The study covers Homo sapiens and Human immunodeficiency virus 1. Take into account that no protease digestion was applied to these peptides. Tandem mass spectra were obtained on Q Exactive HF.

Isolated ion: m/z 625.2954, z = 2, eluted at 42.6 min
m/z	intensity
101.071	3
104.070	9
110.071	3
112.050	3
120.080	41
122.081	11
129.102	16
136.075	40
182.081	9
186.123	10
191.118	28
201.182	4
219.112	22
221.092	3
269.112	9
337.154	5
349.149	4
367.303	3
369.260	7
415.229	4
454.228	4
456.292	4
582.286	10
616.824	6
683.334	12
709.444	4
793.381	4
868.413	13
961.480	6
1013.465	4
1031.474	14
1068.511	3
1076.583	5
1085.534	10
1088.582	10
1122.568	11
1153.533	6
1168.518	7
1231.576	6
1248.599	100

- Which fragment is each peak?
  y1+ +Y = 182.081, y2+ +S = 269.112, y4+ +GK = 454.228, y6+ +GA = 582.286, y7+ +T = 683.334, y9+ +GQ = 868.413, y10+ +Y = 1031.474, b2+ +FA = 219.112, b11+ = 1068.511, y8-H2O+ = 793.381, y10-H2O+ = 1013.465, a2+ = 191.118, internal GK = 186.123, internal YG = 221.092, internal YGQ = 349.149, Q immonium = 101.071, F immonium = 120.080, Y immonium = 136.075

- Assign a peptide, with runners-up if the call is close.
  FAYGQTGAGKSY
Confidence: 99%

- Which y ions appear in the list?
  y1, y2, y4, y6, y7, y9 and y10.

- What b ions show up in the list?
  b2 and b11.

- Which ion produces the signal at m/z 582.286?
  m/z 582.286 represents y6+, namely the last 6 residues (GAGKSY), charge 1+.